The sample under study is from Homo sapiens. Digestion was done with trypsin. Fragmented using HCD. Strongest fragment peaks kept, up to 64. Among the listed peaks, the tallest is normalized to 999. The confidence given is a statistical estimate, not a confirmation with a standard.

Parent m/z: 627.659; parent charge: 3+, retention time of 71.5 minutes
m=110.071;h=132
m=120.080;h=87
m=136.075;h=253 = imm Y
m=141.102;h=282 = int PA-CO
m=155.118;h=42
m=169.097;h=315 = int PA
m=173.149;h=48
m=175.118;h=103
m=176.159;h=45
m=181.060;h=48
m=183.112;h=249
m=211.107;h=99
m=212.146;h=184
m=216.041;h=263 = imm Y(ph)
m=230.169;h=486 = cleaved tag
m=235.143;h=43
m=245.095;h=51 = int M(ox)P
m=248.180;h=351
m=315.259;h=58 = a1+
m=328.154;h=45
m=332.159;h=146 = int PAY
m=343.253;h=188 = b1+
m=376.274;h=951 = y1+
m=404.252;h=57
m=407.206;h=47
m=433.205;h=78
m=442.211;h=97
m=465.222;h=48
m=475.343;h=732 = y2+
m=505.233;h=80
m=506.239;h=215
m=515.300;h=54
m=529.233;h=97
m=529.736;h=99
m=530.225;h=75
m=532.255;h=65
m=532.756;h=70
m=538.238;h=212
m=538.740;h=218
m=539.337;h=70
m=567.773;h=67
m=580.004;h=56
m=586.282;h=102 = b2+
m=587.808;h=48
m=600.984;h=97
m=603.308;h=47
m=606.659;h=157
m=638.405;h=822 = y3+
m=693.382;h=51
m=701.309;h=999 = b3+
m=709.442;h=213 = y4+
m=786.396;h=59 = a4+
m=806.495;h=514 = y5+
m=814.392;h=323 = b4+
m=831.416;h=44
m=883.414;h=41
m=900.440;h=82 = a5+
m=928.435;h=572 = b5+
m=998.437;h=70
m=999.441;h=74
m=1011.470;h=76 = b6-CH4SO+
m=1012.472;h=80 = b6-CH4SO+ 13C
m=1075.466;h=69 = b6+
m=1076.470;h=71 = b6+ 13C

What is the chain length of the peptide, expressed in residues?
It has 11 residues.

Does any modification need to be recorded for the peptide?
Yes, it is modified: a TMT 6/10/11-plex tag on the N-terminus, phosphorylation on Y2, oxidation on M6 and a TMT 6/10/11-plex tag on K11.

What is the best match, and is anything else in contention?
(tmt)-LY(ph)DLNM(ox)PAYVK(tmt)
Estimated confidence: near certain

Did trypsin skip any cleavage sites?
None.

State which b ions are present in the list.
b1, b2, b3, b4, b5 and b6.

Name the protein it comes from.
SH2/SH3 adapter protein NCK1 (NCK1, P16333), residues 104 to 114.

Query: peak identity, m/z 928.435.
The annotation at m/z 928.435 is b5+, which stands for the first 5 residues (LYDLN), charge 1+.